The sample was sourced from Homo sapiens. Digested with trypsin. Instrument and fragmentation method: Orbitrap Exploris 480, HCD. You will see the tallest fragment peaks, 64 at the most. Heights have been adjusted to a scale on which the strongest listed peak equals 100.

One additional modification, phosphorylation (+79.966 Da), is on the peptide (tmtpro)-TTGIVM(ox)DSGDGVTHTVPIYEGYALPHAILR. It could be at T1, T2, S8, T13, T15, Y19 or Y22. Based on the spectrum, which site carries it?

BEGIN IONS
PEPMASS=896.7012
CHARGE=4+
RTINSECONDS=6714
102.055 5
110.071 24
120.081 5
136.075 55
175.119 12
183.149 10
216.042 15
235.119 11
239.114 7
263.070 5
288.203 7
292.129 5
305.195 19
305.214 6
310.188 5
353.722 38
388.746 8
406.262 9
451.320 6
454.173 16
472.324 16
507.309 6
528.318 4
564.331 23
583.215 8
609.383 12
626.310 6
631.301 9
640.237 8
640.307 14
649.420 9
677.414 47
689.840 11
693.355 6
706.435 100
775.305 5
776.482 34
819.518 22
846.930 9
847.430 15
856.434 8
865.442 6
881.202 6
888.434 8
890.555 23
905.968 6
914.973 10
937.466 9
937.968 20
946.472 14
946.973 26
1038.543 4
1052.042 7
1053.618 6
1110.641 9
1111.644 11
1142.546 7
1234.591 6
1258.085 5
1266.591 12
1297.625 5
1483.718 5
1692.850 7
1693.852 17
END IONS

The peptide is (tmtpro)-TTGIVM(ox)DSGDGVTHTVPIY(ph)EGYALPHAILR; the site is Y19. Localization to Y19 is in line with y9 at 1053.618 and y10 at 1110.641; localization to Y22 is not. The ion evidence from y14 2+ at 846.930, b16 2+ at 946.472 and y14 at 1692.850 matches a modified Y19 and not a modification on T15. y14 2+ at 846.930, b16 2+ at 946.472 and y14 at 1692.850 can be matched with the modification on Y19, but not with it on T13.

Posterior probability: 99%
Fragment annotation:
102.055  immonium E
110.071  immonium H
136.075  immonium Y
175.119  y1
216.042  immonium Y(ph)
235.119  internal PH
239.114  internal TH
263.070  internal M(ox)D
288.203  y2
292.129  internal GYA
305.195  y5 2+
305.214  tag ion
353.722  y6 2+
406.262  b1
454.173  internal PIY(ph)
472.324  y4
507.309  b2
564.331  b3
583.215  internal PIY(ph)E
609.383  y5
640.237  internal PIY(ph)EG
649.420  a4
677.414  b4
706.435  y6
776.482  b5
819.518  y7
846.930  y14 2+
847.430  y14 2+ iso1
890.555  y8
937.466  b16-H2O 2+
937.968  b16-H2O 2+ iso1
946.472  b16 2+
946.973  b16 2+ iso1
1038.543  b7
1053.618  y9
1110.641  y10
1111.644  y10 iso1
1297.625  b10
1692.850  y14